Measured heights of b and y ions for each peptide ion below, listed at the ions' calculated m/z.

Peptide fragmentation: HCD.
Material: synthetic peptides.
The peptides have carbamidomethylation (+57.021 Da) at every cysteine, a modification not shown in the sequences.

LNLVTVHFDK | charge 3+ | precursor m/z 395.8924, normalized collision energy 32
147.113 ... 38.0 "y1"
228.134 ... 77.3 "b2"
262.140 ... 21.2 "y2"
273.637 ... 18.9 "y4++"
323.171 ... 17.1 "y5++"
373.695 ... 35.7 "y6++"
409.208 ... 43.2 "y3"
423.229 ... 9.3 "y7++"
546.267 ... 87.8 "y4"
645.336 ... 31.9 "y5"
746.383 ... 100.0 "y6"
845.452 ... 49.5 "y7"

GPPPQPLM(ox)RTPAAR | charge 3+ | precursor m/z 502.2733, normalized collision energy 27
155.081 ... 19.8 "b2"
175.119 ... 0.7 "y1"
252.134 ... 3.5 "b3"
349.187 ... 0.2 "b4"
414.246 ... 0.4 "y4"
477.246 ... 0.4 "b5"
514.787 ... 2.7 "y9++"
515.294 ... 1.4 "y5"
546.287 ... 0.1 "b10++"
578.816 ... 1.3 "y10++"
627.343 ... 40.9 "y11++"
675.869 ... 100.0 "y12++"

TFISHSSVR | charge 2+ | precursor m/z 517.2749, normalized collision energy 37
175.119 ... 15.5 "y1"
249.123 ... 51.0 "b2"
274.187 ... 1.9 "y2"
293.159 ... 20.0 "y5++"
336.675 ... 24.9 "y6++"
361.219 ... 7.7 "y3"
362.207 ... 2.4 "b3"
393.217 ... 11.6 "y7++"
448.251 ... 34.8 "y4"
466.751 ... 5.2 "y8++"
585.310 ... 31.4 "y5"
672.342 ... 100.0 "y6"
785.426 ... 64.3 "y7"
932.495 ... 3.1 "y8"

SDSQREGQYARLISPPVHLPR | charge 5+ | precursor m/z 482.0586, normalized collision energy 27
175.119 ... 79.4 "y1"
203.066 ... 85.9 "b2"
261.661 ... 76.7 "y4++"
272.172 ... 46.9 "y2"
385.256 ... 58.5 "y3"
408.248 ... 42.2 "y7++"
506.968 ... 33.4 "y13+++"
522.315 ... 100.0 "y4"
568.662 ... 18.4 "y15+++"
674.677 ... 17.1 "b18+++"
718.436 ... 22.2 "y6"
735.406 ... 27.0 "y19+++"
752.879 ... 18.1 "b13++"

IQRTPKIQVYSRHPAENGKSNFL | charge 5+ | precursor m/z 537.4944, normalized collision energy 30
132.102 ... 59.7 "y1"
279.170 ... 11.6 "y2"
419.269 ... 18.9 "b7++"
483.298 ... 16.4 "b8++"
490.956 ... 10.2 "b12+++"
532.832 ... 19.7 "b9++"
536.642 ... 100.0 "b13+++"
538.772 ... 12.0 "y10++"
592.672 ... 22.8 "b15+++"
635.687 ... 16.6 "b16+++"
665.362 ... 13.9 "y6"
692.708 ... 30.0 "b18+++"
724.446 ... 15.2 "b6"
735.406 ... 13.4 "b19+++"
735.931 ... 13.7 "b12++"
764.417 ... 14.8 "b20+++"

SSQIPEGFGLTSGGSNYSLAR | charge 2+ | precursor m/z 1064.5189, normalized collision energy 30
175.071 ... 4.8 "b2"
175.119 ... 10.5 "y1"
246.156 ... 6.7 "y2"
303.130 ... 88.6 "b3"
416.214 ... 33.3 "b4"
446.272 ... 11.8 "y4"
609.336 ... 5.1 "y5"
723.378 ... 6.2 "y6"
810.410 ... 5.4 "y7"
846.399 ... 5.6 "b8"
856.916 ... 82.1 "y17++"
867.432 ... 8.3 "y8"
913.458 ... 10.8 "y18++"
924.453 ... 23.9 "y9"
1011.485 ... 33.3 "y10"
1112.533 ... 46.1 "y11"
1225.617 ... 11.4 "y12"
1282.639 ... 43.7 "y13"
1429.707 ... 10.2 "y14"
1486.729 ... 24.5 "y15"
1615.771 ... 7.9 "y16"
1712.824 ... 100.0 "y17"

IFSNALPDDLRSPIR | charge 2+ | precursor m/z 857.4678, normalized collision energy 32
175.119 ... 70.2 "y1"
261.160 ... 18.2 "b2"
288.203 ... 3.7 "y2"
385.256 ... 15.3 "y3"
428.754 ... 53.4 "y7++"
462.235 ... 3.2 "b4"
472.288 ... 25.7 "y4"
533.272 ... 55.3 "b5"
534.793 ... 46.9 "y9++"
591.336 ... 14.3 "y10++"
626.854 ... 17.1 "y11++"
646.356 ... 30.0 "b6"
683.875 ... 13.8 "y12++"
727.392 ... 33.5 "y13++"
741.473 ... 100.0 "y6"
800.926 ... 16.4 "y14++"
856.500 ... 46.3 "y7"
973.463 ... 12.6 "b9"
1068.580 ... 49.5 "y9"
1181.664 ... 4.5 "y10"
1242.648 ... 5.7 "b11"
1329.680 ... 3.6 "b12"
1539.817 ... 13.4 "b14"

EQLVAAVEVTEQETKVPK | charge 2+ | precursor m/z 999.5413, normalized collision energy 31
147.113 ... 5.8 "y1"
244.166 ... 100.0 "y2"
258.108 ... 94.1 "b2"
343.234 ... 22.2 "y3"
371.193 ... 89.7 "b3"
470.261 ... 27.1 "b4"
541.298 ... 9.3 "b5"
572.377 ... 9.6 "y5"
612.335 ... 33.5 "b6"
711.404 ... 8.8 "b7"
814.449 ... 7.4 "y15++"
840.446 ... 7.4 "b8"
870.991 ... 8.1 "y16++"
958.520 ... 7.7 "y8"
1059.568 ... 31.8 "y9"
1158.636 ... 19.2 "y10"
1287.679 ... 46.2 "y11"
1386.747 ... 32.9 "y12"
1457.785 ... 27.4 "y13"
1528.822 ... 27.0 "y14"

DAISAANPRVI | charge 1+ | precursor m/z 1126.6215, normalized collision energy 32
187.071 ... 1.9 "b2"
300.155 ... 8.6 "b3"
387.187 ... 6.2 "b4"
458.225 ... 5.9 "b5"
484.324 ... 41.8 "y4"
529.262 ... 14.5 "b6"
643.305 ... 6.4 "b7"
669.404 ... 5.2 "y6"
740.441 ... 5.8 "y7"
827.473 ... 3.4 "y8"
896.458 ... 18.4 "b9"
940.557 ... 1.9 "y9"
995.527 ... 7.0 "b10"
1011.595 ... 100.0 "y10"

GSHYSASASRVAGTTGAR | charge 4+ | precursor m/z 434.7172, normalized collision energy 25
145.061 ... 1.9 "b2"
152.092 ... 2.9 "y3++"
175.119 ... 12.4 "y1"
202.616 ... 17.0 "y4++"
246.156 ... 10.6 "y2"
282.120 ... 14.2 "b3"
302.130 ... 5.7 "b6++"
303.178 ... 81.5 "y3"
345.646 ... 8.0 "b7++"
404.225 ... 53.4 "y4"
444.754 ... 4.9 "y9++"
445.183 ... 10.7 "b4"
488.270 ... 75.0 "y10++"
502.731 ... 14.2 "b10++"
523.789 ... 82.1 "y11++"
531.269 ... 3.7 "y16+++"
532.215 ... 10.4 "b5"
552.265 ... 13.8 "b11++"
560.280 ... 4.2 "y17+++"
562.294 ... 9.2 "y6"
567.305 ... 100.0 "y12++"
587.784 ... 15.6 "b12++"
602.823 ... 8.7 "y13++"
603.252 ... 20.5 "b6"
616.294 ... 41.4 "b13++"
666.818 ... 25.0 "b14++"
690.284 ... 8.3 "b7"

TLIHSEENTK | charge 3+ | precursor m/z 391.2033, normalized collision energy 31
147.113 ... 18.9 "y1"
215.139 ... 9.0 "b2"
248.160 ... 9.0 "y2"
362.203 ... 6.2 "y3"
422.693 ... 100.0 "y7++"
479.235 ... 24.6 "y8++"
491.246 ... 12.6 "y4"
535.777 ... 15.9 "y9++"
620.289 ... 10.9 "y5"
707.321 ... 54.8 "y6"
844.380 ... 21.3 "y7"

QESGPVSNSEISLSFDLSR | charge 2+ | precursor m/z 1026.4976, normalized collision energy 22
175.119 ... 11.2 "y1"
258.108 ... 8.1 "b2"
262.151 ... 11.5 "y2"
490.262 ... 13.6 "y4"
598.283 ... 11.1 "b6"
637.330 ... 28.9 "y5"
724.362 ... 82.0 "y6"
825.920 ... 39.5 "y15++"
837.446 ... 10.0 "y7"
854.431 ... 38.9 "y16++"
897.947 ... 79.9 "y17++"
924.479 ... 97.6 "y8"
962.468 ... 10.7 "y18++"
1037.563 ... 36.7 "y9"
1128.517 ... 30.5 "b11"
1253.637 ... 35.9 "y11"
1367.680 ... 34.1 "y12"
1454.712 ... 100.0 "y13"
1650.833 ... 13.0 "y15"

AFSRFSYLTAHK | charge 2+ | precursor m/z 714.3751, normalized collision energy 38
147.113 ... 56.7 "y1"
219.113 ... 19.9 "b2"
284.172 ... 97.5 "y2"
355.209 ... 17.9 "y3"
456.257 ... 15.5 "y4"
462.246 ... 25.0 "b4"
696.346 ... 26.3 "b6"
859.410 ... 58.3 "b7"
972.494 ... 34.5 "b8"
1073.542 ... 75.3 "b9"
1144.579 ... 100.0 "b10"